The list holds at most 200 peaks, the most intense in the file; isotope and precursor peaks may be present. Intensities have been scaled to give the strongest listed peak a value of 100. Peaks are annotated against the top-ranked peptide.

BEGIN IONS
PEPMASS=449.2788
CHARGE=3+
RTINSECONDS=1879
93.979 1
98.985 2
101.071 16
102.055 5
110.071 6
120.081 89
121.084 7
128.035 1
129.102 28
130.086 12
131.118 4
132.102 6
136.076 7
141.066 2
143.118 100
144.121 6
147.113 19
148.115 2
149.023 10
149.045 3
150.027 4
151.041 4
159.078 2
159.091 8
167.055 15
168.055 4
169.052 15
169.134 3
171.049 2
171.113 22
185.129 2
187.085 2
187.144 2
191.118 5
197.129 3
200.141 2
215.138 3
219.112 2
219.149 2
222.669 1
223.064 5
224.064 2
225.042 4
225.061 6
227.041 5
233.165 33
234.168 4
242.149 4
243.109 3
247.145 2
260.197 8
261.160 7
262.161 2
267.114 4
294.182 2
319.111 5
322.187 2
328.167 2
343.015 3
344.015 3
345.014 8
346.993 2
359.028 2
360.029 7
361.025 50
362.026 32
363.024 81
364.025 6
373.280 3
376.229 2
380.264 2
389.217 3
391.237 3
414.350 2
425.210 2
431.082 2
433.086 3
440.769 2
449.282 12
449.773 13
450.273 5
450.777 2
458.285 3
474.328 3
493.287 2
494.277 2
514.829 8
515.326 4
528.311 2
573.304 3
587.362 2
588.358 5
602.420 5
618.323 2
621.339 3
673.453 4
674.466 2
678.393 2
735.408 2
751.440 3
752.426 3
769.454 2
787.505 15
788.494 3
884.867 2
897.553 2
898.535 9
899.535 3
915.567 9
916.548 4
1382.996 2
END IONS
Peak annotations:
m/z 147.113: y1 +K
m/z 260.197: y2 +L
m/z 373.280: y3 +L
m/z 187.144: y3 2+
m/z 474.328: y4 +T
m/z 602.420: y5 +K
m/z 673.453: y6 +A
m/z 787.505: y7 +N
m/z 915.567: y8 +Q
m/z 458.285: y8 2+
m/z 514.829: y9 2+ +L
m/z 588.358: y10 2+ +F
m/z 171.113: b2 +AV
m/z 129.102: y1-H2O
m/z 130.086: y1-NH3
m/z 897.553: y8-H2O
m/z 898.535: y8-NH3
m/z 143.118: a2
m/z 197.129: internal TL-H2O
m/z 200.141: internal AK
m/z 215.138: internal TL
m/z 219.149: internal VF-CO
m/z 233.165: internal FL-CO
m/z 242.149: internal LQ
m/z 243.109: internal QN
m/z 247.145: internal VF
m/z 261.160: internal FL
m/z 389.217: internal FLQ
m/z 101.071: immonium Q
m/z 120.081: immonium F
m/z 121.084: immonium F isotope
m/z 144.121: a2 isotope
m/z 148.115: y1 isotope
m/z 234.168: internal FL-CO isotope
m/z 262.161: internal FL isotope
m/z 515.326: y9 2+ isotope
m/z 899.535: y8-NH3 isotope
Likeliest peptide: AVFLQNAKTLLK
Est. probability: 0.99
PTMs: none; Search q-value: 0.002; Precursor neutral mass: 1344.815 Da; Order not shown by the fragments: A1-V2

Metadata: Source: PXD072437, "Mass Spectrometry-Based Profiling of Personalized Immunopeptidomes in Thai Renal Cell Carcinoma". The sample comes from Homo sapiens. No protease step here; the peptides were measured undigested. Acquisition instrument: Q Exactive HF.